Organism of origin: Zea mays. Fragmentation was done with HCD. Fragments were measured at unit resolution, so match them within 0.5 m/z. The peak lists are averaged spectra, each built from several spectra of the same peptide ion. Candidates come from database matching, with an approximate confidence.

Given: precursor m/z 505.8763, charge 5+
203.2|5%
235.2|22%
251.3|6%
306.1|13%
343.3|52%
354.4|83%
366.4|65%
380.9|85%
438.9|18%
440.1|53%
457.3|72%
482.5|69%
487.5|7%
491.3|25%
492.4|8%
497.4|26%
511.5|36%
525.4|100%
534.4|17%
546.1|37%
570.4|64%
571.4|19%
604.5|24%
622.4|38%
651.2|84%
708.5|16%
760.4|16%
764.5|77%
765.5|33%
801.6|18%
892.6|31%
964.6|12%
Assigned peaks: b5 at 525.4, b12-H2O²⁺ at 651.2, y6²⁺ at 354.4, y7 at 764.5, y4 at 457.3, y9²⁺ at 482.5, y5 at 570.4, y3 at 343.3, b6 at 622.4, y7 iso1 at 765.5, y8 at 892.6, a5 or y14-H2O³⁺ at 497.4, y11²⁺ at 604.5, y5 iso1 at 571.4, y15-H2O²⁺ at 801.6
Best candidate: RAAPEPHFLVVTFPAQGHINPAR
P(correct): 0.98
Alternatives: none close
Mods: none | Calculated monoisotopic mass: 2524.3451 Da | Backbone bonds with an ion: 10 of 22 | Order not shown by the fragments: R1-E5, H7-T12, F13-P14, P21-R23